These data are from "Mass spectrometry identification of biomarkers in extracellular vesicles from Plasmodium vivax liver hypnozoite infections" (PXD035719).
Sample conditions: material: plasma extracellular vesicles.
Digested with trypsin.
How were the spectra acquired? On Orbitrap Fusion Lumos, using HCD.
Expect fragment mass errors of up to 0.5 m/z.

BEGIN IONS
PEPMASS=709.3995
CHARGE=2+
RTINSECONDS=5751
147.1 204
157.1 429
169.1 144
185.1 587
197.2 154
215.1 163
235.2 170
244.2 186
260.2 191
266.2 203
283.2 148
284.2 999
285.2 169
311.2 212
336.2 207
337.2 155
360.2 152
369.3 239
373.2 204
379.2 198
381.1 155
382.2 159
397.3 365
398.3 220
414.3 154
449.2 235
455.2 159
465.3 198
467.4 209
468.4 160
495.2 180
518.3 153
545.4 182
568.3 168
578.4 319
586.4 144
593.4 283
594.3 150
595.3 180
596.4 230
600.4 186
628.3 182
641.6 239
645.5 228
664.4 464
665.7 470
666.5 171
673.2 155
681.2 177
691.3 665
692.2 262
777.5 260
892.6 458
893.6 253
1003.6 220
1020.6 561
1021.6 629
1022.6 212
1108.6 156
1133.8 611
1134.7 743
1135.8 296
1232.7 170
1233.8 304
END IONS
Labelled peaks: 147.1 is y1, 260.2 is y2, 373.2 is y3, 593.4 is y5, 664.4 is y6, 777.5 is y7, 892.6 is y8, 1021.6 is y9, 1134.7 is y10, 1233.8 is y11, 185.1 is b2, 284.2 is b3, 397.3 is b4, 518.3 is y4-H2O, 266.2 is b3-H2O, 379.2 is b4-H2O, 157.1 is a2, 369.3 is a4, 893.6 is y8 isotope, 1022.6 is y9 isotope, 1135.8 is y10 isotope
Top hit: SPVLQ[Deamidated]DIAGYLLK
Chance of being right: 98%
Could also be: none
PTMs: deamidation on Q5
Molecular formula: C66H108N14O20
Monoisotopic mass: 1416.7864 Da
Cleavages seen: 10 of 12